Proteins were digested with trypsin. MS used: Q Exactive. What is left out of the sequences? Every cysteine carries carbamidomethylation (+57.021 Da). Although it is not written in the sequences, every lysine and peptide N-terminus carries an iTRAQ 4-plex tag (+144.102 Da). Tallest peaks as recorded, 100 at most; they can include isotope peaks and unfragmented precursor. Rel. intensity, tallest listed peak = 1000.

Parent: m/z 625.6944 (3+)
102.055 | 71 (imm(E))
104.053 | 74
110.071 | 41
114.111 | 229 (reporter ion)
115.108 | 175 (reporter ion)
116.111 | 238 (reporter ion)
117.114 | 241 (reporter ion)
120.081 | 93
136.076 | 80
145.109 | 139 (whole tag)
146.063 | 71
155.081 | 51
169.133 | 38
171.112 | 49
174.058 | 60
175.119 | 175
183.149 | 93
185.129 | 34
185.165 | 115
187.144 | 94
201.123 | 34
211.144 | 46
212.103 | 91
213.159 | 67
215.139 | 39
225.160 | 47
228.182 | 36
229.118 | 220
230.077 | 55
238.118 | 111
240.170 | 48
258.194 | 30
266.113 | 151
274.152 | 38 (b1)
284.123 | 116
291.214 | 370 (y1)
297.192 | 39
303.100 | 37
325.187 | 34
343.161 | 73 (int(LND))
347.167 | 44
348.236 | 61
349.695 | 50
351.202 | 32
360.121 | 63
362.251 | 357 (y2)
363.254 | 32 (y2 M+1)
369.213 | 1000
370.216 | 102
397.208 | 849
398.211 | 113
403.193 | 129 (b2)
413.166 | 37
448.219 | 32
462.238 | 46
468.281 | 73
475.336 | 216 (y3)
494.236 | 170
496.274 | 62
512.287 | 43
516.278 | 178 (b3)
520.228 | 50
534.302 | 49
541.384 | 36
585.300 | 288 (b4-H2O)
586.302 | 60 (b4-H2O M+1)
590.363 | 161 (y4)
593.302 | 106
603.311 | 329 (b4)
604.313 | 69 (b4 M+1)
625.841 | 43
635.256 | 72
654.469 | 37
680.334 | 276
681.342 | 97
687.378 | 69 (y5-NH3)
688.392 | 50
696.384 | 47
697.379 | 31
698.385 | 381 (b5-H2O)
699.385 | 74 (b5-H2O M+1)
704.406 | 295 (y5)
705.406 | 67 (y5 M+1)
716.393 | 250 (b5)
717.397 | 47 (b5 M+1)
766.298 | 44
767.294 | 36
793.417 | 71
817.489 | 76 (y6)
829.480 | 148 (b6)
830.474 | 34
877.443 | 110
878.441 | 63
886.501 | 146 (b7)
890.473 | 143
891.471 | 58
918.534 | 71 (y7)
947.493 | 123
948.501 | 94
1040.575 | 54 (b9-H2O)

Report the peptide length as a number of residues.
It has 15 residues.

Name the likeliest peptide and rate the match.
{"EEISILGATLNDLAK": "99%"}

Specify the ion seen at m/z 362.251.
m/z 362.251 is due to y2, that is, the last 2 residues (AK), charge 1+.

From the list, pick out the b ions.
b1, b2, b3, b4, b5, b6 and b7.

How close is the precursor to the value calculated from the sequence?
The expected m/z is 625.6941, making the error +0.5 ppm.

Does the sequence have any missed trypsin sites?
There are none.